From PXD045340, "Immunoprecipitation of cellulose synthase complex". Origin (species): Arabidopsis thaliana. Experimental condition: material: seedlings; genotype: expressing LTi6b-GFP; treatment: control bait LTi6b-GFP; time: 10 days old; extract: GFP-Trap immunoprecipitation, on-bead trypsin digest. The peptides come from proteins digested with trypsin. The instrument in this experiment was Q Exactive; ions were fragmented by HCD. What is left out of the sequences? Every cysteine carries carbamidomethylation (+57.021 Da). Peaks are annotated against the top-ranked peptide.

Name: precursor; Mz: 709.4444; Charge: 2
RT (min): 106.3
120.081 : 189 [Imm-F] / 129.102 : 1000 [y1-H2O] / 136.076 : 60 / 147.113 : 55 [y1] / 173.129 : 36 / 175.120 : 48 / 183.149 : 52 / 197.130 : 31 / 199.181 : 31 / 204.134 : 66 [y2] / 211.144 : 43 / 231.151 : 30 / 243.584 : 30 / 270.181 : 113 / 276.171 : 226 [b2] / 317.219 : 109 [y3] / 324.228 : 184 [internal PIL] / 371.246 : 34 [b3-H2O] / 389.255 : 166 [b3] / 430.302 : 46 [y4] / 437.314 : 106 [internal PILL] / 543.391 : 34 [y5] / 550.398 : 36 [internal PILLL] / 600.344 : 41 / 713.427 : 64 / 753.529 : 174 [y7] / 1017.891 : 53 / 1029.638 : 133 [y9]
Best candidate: FKIFEPILLLGK
Conf.: confident
Mods: none; Matched intensity: 80%; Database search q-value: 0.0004